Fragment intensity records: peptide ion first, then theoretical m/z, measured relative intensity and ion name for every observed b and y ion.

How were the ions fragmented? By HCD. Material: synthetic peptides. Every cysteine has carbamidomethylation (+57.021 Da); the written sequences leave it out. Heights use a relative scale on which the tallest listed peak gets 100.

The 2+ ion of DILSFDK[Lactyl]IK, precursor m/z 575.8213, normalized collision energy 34
147.113 8 y1
229.118 66 b2
260.197 7 y2
342.202 7 b3
361.708 2 y5++
429.234 7 b4
460.313 21 y3
575.340 26 y4
576.303 31 b5
722.408 39 y5
809.440 100 y6
922.524 75 y7

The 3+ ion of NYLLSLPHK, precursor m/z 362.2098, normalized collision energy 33
147.113 28 y1
191.116 7 y3++
278.114 10 b2
284.172 41 y2
347.716 6 y6++
381.224 100 y3
391.198 10 b3
494.309 8 y4
581.341 40 y5
694.425 11 y6

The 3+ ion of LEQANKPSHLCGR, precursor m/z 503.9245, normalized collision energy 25
243.134 39 b2
371.193 7 b3
392.171 8 y3
413.703 7 y7++
477.751 7 y8++
505.255 11 y4
534.772 15 y9++
570.291 44 y10++
634.320 100 y11++
698.841 34 y12++
729.346 4 y6
826.399 15 y7

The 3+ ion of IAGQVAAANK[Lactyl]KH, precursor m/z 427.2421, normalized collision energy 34
156.077 68 y1
185.128 45 b2
242.150 11 b3
284.172 30 y2
299.669 4 y4++
335.188 12 y5++
370.208 8 b4
370.706 25 y6++
406.225 32 y7++
455.759 13 y8++
469.277 3 b5
484.288 22 y3
519.788 2 y9++
548.299 6 y10++
583.817 3 y11++
598.331 32 y4
669.368 50 y5
740.405 74 y6
811.442 100 y7
910.510 40 y8